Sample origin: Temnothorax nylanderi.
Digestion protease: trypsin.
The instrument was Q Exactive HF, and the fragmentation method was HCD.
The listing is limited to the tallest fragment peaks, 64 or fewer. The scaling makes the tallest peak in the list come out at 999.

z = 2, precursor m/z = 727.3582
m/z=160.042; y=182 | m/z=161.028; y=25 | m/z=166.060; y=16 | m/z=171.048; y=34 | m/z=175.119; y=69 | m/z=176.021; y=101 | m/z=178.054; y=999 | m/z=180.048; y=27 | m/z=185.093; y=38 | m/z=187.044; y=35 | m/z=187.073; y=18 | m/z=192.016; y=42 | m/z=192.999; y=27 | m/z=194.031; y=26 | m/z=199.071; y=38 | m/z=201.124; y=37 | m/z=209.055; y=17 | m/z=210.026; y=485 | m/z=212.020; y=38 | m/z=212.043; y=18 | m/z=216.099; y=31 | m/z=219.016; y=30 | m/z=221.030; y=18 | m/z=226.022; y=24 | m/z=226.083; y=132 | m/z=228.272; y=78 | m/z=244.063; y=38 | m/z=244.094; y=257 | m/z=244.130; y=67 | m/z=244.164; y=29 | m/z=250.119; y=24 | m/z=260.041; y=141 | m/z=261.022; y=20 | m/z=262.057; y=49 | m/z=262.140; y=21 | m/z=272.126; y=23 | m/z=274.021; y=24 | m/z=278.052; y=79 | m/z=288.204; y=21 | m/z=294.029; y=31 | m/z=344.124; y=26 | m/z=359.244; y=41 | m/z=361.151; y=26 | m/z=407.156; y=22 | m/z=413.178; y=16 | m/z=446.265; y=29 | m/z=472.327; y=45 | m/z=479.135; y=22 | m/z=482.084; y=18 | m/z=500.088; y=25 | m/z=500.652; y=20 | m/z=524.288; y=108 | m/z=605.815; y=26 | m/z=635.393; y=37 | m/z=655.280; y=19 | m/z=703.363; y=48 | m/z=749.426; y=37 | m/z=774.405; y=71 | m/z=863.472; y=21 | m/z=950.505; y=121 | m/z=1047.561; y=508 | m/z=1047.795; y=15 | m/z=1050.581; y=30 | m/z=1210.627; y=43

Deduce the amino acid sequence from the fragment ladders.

Charge 2+ and m/z 727.3582 put the neutral mass of the precursor at 1452.702 Da.

Here is the y series, read from the C-terminus and starting from water plus a proton (19.018):
y1 175.119: +156.101 = R
y2 288.204: +113.085 = L/I
y3 359.244: +71.040 = A
y4 472.327: +113.083 = L/I
y5 635.393: +163.066 = Y
y6 749.426: +114.033 = N
y7 863.472: +114.046 = N
y8 950.505: +87.033 = S
y9 1047.561: +97.056 = P
y10 1210.627: +163.066 = Y
Going from the last y ion to the whole peptide (MH+): 243.08 = tentatively D + Q, or E + N, or G + W, order unknown

b-ion ladder, read starting at the N-terminus, from a single proton (1.007):
b2 244.094: +243.087 = tentatively D + Q, or E + N, or G + W, order unknown
b3 407.156: +163.062 = Y

Putting the steps together: [243.087]YPSNNYLALR. This is not a full sequence. Read L as L or I.

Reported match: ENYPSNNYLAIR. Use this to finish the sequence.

The gap of 243.087 is EN, calculated 243.086.
Calculated mass 1452.700 Da; observed 1452.702 Da.

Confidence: confident
Peak identities:
* 1047.561 = y9
* 244.094 = b2
* 226.083 = b2-H2O
* 950.505 = y8
* 524.288 = y9++
* 175.119 = y1
* 472.327 = y4
* 1210.627 = y10
* 359.244 = y3
* 749.426 = y6
* 635.393 = y5
* 216.099 = a2
* 605.815 = y10++
* 407.156 = b3
* 863.472 = y7
* 288.204 = y2
* 413.178 = int(PSNN)